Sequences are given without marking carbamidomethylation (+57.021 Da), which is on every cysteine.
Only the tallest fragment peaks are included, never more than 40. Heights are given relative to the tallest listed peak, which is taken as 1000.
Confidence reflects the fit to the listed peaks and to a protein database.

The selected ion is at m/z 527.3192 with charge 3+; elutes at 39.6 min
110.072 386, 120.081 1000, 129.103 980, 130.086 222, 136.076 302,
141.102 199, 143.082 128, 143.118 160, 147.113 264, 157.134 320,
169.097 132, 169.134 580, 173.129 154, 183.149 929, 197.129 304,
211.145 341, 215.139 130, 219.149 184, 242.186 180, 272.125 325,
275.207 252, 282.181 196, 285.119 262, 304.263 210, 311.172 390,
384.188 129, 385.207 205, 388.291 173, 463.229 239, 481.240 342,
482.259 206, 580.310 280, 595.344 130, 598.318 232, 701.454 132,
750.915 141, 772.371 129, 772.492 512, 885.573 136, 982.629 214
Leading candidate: PVNSTVPIAAEILKK [confident, 99%]
PTMs: none; Chemical formula: C72H126N18O21; Mass error: +0.8 ppm; Share of listed intensity explained: 52%; Backbone bonds with an ion: 9 of 14; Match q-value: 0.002; Neutral mass: 1578.936 Da
Peak annotations:
110.072 386 <n/a>, 120.081 1000 <n/a>, 129.103 980 <y1-H2O>, 130.086 222 <y1-NH3>, 136.076 302 <n/a>,
141.102 199 <n/a>, 143.082 128 <n/a>, 143.118 160 <n/a>, 147.113 264 <y1>, 157.134 320 <n/a>,
169.097 132 <n/a>, 169.134 580 <a2>, 173.129 154 <n/a>, 183.149 929 <n/a>, 197.129 304 <b2>,
211.145 341 <n/a>, 215.139 130 <n/a>, 219.149 184 <n/a>, 242.186 180 <n/a>, 272.125 325 <internal AAE>,
275.207 252 <y2>, 282.181 196 <internal PIA>, 285.119 262 <n/a>, 304.263 210 <n/a>, 311.172 390 <b3>,
384.188 129 <n/a>, 385.207 205 <internal STVP>, 388.291 173 <y3>, 463.229 239 <n/a>, 481.240 342 <b5-H2O>,
482.259 206 <internal PIAAE>, 580.310 280 <b6-H2O>, 595.344 130 <internal PIAAEI>, 598.318 232 <b6>, 701.454 132 <y6>,
750.915 141 <n/a>, 772.371 129 <n/a>, 772.492 512 <y7>, 885.573 136 <y8>, 982.629 214 <y9>

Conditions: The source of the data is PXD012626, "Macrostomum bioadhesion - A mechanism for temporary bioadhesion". Species: Macrostomum lignano. Peptides were produced with trypsin as the protease. The instrument in this experiment was Q Exactive; ions were fragmented by HCD.